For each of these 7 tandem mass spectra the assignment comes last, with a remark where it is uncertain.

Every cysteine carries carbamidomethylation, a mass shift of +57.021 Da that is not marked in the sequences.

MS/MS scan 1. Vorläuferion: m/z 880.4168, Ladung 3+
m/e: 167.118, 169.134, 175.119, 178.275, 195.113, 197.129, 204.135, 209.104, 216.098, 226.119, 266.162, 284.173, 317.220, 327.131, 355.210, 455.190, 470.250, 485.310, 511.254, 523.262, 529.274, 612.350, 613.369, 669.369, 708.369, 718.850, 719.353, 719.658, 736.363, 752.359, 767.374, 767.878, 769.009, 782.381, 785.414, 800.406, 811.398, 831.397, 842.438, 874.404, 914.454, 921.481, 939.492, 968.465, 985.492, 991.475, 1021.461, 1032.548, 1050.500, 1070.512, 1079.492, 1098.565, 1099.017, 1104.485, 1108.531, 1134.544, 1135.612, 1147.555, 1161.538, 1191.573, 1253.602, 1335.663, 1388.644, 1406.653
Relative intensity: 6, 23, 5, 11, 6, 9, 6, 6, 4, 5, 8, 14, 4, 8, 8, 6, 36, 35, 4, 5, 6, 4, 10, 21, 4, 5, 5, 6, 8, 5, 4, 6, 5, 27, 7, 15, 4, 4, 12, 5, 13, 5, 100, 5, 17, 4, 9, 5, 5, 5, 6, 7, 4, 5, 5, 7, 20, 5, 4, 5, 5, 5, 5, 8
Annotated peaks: nothing assigned
Proposed peptide: no confident match

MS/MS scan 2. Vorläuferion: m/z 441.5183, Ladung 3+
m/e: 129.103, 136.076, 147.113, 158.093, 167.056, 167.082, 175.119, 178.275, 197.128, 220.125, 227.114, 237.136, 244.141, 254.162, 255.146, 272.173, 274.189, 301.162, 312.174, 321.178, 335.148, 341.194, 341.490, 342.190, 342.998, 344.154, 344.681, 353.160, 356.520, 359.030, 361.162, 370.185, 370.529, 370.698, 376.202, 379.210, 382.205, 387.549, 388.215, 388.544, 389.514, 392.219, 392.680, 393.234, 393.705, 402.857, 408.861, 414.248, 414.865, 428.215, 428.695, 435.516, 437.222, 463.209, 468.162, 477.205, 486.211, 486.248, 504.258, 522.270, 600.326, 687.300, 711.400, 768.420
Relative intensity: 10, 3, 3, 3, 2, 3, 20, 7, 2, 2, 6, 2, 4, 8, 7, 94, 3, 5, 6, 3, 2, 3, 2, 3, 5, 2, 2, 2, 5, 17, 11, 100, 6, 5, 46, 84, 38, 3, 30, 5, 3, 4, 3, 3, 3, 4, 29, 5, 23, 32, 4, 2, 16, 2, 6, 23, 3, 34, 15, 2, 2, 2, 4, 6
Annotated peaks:
ion	m/z
y1+ +R	175.119
y2+ +P	272.173
b2+ +SR	244.141
b3+ +G	301.162
b4+ +S(ph)	468.162
b6++ +PR	361.162
y1-NH3+	158.093
y2-H2O+	254.162
y2-NH3+	255.146
y3-H3PO4+	341.194
y4-H3PO4+	504.258
y6-H3PO4++	379.210
b2-NH3+	227.114
b4-H3PO4+	370.185
b6-H3PO4++	312.174
b7-H3PO4++	393.705
b8-H3PO4++	477.205
p-H3PO4+++	408.861
p-H2O+++	435.516
immonium Y	136.076
Proposed peptide: SRGS(ph)PRYS(ph)PR (prob. 99%)
Calculated mass: 1321.5330 Da; Matched intensity: 54%; Backbone bonds with an ion: 6 of 9; Order not shown by the fragments: S1-R2, P5-R6, Y7-S8

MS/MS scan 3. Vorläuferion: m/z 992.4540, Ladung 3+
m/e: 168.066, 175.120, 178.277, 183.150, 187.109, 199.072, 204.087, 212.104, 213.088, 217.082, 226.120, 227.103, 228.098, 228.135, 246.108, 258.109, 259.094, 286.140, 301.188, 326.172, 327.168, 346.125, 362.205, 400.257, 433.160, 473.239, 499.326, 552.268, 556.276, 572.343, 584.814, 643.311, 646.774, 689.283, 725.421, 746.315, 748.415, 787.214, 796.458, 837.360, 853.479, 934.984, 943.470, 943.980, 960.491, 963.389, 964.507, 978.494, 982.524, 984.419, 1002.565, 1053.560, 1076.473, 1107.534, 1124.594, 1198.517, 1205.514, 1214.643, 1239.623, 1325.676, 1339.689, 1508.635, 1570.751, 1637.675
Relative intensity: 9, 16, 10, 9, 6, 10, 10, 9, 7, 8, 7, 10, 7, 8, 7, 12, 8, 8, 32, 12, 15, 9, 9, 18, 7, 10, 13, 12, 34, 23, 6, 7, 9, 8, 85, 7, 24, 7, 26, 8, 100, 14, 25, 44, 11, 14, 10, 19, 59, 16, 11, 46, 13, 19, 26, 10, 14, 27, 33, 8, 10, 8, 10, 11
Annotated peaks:
ion	m/z
y3+ +GPK	301.188
y4+ +V	400.257
y5+ +V	499.326
y7+ +PE	725.421
y8+ +A	796.458
y9+ +G	853.479
y10+ +E	982.524
y11+ +A	1053.560
y12+ +A	1124.594
y13+ +D	1239.623
b3+ +TGS	246.108
b5+ +VQ	473.239
b9+	963.389
b10+ +L	1076.473
b11+ +E	1205.514
b14+ +SSE	1508.635
b15+ +E	1637.675
y10-H2O+	964.507
b3-H2O+	228.098
b4-H2O+	327.168
b6-H3PO4+	556.276
b10-H3PO4+	978.494
b11-H3PO4+	1107.534
internal-SV	187.109
internal-ES-H2O	199.072
internal-PD	213.088
internal-ES	217.082
internal-GAP	226.120
internal-PE	227.103
internal-VQ	228.135
internal-DAA	258.109
internal-EE	259.094
internal-VDA	286.140
internal-PDL	326.172
internal-SEE	346.125
internal-ESSE	433.160
internal-PPDLE	552.268
Proposed peptide: TGSVQT(ph)PPDLESSEEVDAAEGAPEVVGPK (prob. 90%)
Calculated mass: 2974.3332 Da; Matched intensity: 68%; Backbone bonds with an ion: 17 of 28; Order not shown by the fragments: T1-S3, V4-Q5, T6-D9, S12-E14, P23-E24, G27-K29

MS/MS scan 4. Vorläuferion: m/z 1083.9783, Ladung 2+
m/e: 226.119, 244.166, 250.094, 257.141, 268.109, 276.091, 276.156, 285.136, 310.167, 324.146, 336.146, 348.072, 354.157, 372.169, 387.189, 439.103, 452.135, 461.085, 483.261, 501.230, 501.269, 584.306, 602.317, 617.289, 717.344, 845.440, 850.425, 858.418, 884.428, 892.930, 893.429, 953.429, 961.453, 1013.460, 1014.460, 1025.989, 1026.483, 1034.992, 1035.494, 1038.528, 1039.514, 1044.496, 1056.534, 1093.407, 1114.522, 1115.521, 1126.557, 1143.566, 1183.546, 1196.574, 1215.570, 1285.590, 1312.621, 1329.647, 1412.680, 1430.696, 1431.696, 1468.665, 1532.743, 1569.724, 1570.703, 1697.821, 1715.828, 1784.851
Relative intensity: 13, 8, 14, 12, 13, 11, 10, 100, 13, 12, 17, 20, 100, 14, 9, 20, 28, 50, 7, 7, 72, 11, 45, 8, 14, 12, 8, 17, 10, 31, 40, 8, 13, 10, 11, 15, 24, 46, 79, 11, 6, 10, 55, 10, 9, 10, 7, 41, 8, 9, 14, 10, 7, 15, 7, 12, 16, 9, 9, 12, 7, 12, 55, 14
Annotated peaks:
ion	m/z
y2+ +EK	276.156
y4+ +PQ	501.269
y5+ +T	602.317
y6+ +D	717.344
y7+ +K	845.440
y9+ +PN	1056.534
y10+ +S	1143.566
y11+ +W	1329.647
y12+ +T	1430.696
y15+ +PST	1715.828
y15++	858.418
b2+ +FH	285.136
b3+ +S(ph)	452.135
y3-NH3+	387.189
y4-H2O+	483.261
y5-H2O+	584.306
y9-H2O+	1038.528
y9-NH3+	1039.514
y11-NH3+	1312.621
y12-H2O+	1412.680
y15-H2O+	1697.821
y16-H3PO4+	1784.851
y16-H3PO4++	892.930
y17-H3PO4++	961.453
b3-H3PO4+	354.157
b9-H3PO4+	1013.460
a2+	257.141
p-H3PO4++	1034.992
internal-PQ	226.119
y16-H3PO4++ M+1	893.429
b9-H3PO4+ M+1	1014.460
p-H3PO4++ M+1	1035.494
y12+ M+1	1431.696
Proposed peptide: FHS(ph)PSTTWSPNKDTPQEK (prob. 99%)
Calculated mass: 2165.9419 Da; Matched intensity: 70%; Backbone bonds with an ion: 11 of 17; Order not shown by the fragments: F1-H2, P4-T6, P10-N11, P15-Q16, E17-K18

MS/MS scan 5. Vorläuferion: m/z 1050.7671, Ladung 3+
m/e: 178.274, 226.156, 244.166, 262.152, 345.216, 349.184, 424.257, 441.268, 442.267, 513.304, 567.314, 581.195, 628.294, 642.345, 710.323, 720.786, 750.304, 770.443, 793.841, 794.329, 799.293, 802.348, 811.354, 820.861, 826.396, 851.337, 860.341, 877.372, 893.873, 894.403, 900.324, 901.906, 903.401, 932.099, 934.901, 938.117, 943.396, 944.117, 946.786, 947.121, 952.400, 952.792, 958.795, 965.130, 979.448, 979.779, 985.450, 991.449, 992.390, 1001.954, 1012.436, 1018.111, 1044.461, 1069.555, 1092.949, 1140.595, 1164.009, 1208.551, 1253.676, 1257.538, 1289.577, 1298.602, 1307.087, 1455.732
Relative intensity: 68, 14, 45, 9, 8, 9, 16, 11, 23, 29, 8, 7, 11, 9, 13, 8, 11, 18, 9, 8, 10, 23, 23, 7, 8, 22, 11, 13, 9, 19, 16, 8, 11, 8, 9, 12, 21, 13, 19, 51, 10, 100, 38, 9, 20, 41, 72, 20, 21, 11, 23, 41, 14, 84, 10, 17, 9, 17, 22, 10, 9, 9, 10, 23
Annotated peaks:
ion	m/z
y2+ +PK	244.166
y3+ +T	345.216
y4+ +P	442.267
y5+ +A	513.304
y6+ +E	642.345
y7+ +K	770.443
y10+ +PSD	1069.555
y11+ +A	1140.595
y12+ +L	1253.676
y14+ +SD	1455.732
b3+ +RQR	441.268
b6+ +GS(ph)E	794.329
b8+ +TG	952.400
y2-H2O+	226.156
y4-H2O+	424.257
b5-H3PO4+	567.314
b7-H2O+	877.372
b13-H3PO4++	799.293
b15-H3PO4++	900.324
b17-H3PO4++	992.390
p-H3PO4+++	1018.111
internal-PSDKEA	628.294
Proposed peptide: RQRGS(ph)ETGS(ph)ET(ph)HESDLAPSDKEAPTPK (prob. 35%); alternatively RQRGS(ph)ET(ph)GS(ph)ETHESDLAPSDKEAPTPK (prob. 30%); alternatively RQRGS(ph)ET(ph)GSET(ph)HESDLAPSDKEAPTPK (prob. 25%)
Localization is not certain.

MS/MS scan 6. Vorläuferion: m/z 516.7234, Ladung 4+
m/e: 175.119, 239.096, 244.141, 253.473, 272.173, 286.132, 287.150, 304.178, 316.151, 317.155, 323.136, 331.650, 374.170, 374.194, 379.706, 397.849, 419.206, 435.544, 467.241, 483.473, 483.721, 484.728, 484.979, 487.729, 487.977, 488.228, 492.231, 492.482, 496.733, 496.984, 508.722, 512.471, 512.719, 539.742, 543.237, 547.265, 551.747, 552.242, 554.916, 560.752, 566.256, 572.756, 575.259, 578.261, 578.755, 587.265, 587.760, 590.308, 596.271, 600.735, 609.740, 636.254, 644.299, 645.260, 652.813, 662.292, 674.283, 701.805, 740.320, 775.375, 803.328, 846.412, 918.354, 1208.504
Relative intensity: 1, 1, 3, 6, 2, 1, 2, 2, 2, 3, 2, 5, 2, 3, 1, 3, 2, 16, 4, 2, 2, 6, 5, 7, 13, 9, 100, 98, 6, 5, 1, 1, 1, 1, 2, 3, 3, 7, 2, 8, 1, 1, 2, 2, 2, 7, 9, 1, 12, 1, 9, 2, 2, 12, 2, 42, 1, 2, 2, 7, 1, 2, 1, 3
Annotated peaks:
ion	m/z
y1+ +R	175.119
y6+++	286.132
y9++ +SCD	609.740
y10++ +A	645.260
y11++ +L	701.805
b2+ +FR	304.178
b3+ +D	419.206
b4+ +Q	547.265
b5+ +D	662.292
b5++	331.650
b6+ +L	775.375
b7+ +A	846.412
b10+ +SCD	1208.504
b12++ +RD	740.320
y2-H3PO4+	244.141
y6-H3PO4++	379.706
y9-H3PO4++	560.752
y9-H2O++	600.735
y10-H3PO4++	596.271
y10-H2O++	636.254
y11-H3PO4++	652.813
b2-NH3+	287.150
b5-NH3++	323.136
p-H3PO4++++	492.231
p-NH3++++	512.471
p-H3PO4++++ M+1	492.482
p-NH3++++ M+1	512.719
Proposed peptide: FRDQDLASCDRDRSS(ph)R (prob. 55%); alternatively FRDQDLASCDRDRS(ph)SR (prob. 40%)
Localization is not certain.

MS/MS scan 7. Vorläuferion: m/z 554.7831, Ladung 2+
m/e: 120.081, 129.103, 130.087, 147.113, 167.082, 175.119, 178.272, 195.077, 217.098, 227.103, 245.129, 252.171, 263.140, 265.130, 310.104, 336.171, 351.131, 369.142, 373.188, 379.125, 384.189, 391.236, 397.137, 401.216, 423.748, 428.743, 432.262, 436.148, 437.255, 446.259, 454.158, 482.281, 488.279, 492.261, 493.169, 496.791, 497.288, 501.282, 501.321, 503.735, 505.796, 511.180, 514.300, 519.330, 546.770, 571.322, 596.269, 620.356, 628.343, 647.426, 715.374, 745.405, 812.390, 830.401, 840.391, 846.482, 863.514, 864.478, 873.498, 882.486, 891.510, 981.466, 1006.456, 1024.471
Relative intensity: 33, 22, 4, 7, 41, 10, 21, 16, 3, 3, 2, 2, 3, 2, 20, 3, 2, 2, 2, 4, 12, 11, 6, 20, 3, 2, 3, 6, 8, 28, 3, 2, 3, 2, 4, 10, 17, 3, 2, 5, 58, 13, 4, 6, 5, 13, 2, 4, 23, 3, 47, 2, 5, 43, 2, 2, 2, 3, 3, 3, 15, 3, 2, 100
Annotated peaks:
ion	m/z
y1+ +K	147.113
y3+ +PF	391.236
y4+ +K	519.330
y5+ +K	647.426
y1-H2O+	129.103
y1-NH3+	130.087
y4-H2O+	501.321
y7-H3PO4+	863.514
y7-H3PO4++	432.262
b2-H3PO4+	217.098
b4-H3PO4+	492.261
b5-H3PO4+	620.356
b7-H3PO4+	864.478
p-H3PO4++	505.796
immonium F	120.081
Proposed peptide: FS(ph)FKKPFK (prob. 99%)
Calculated mass: 1107.5518 Da; Matched intensity: 23%; Backbone bonds with an ion: 4 of 7; Order not shown by the fragments: F1-F3, P6-F7

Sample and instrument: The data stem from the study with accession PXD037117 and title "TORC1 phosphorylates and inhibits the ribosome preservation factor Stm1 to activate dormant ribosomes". The study's record names Saccharomyces cerevisiae and Homo sapiens. MS instrument: Orbitrap Fusion Lumos.